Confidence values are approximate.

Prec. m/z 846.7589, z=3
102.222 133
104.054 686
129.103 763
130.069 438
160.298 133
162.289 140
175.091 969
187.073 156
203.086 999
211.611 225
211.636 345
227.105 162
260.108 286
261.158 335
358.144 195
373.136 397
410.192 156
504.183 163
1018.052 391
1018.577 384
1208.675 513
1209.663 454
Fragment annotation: {"261.158": "y2 +NK", "1208.675": "y11", "1018.052": "y18 2+", "203.086": "b2 +MA", "260.108": "b3 +G", "504.183": "b5 +ED", "129.103": "y1-H2O", "175.091": "a2", "187.073": "int GE", "227.105": "int PE", "358.144": "int PEM", "373.136": "int AGED", "104.054": "immonium M"}
Assignment: MAGEDPEMIEVKPGYTVGLLFNK
Certainty: about even
Neutral mass: 2537.255 Da

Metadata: This one is from Bacillus subtilis subsp. subtilis str. 168. The sample: strain: 168. Protease used: trypsin. Spectra from Q Exactive.